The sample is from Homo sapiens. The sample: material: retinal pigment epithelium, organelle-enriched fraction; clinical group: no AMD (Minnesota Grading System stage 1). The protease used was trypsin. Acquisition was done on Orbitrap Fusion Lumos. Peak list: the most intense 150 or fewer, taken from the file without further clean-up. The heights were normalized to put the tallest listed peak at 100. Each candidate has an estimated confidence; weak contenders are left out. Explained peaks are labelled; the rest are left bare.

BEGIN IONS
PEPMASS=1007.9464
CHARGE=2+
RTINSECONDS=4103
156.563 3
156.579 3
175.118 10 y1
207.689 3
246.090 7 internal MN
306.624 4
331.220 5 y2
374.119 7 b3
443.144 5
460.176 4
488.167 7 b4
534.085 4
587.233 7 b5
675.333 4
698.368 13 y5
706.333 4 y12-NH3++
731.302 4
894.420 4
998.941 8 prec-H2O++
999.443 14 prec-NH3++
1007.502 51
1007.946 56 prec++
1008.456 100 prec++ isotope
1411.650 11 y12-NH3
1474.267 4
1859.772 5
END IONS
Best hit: C(+39.99)VMNVPSLC(+57.02)GTDHTERR
How sure: possible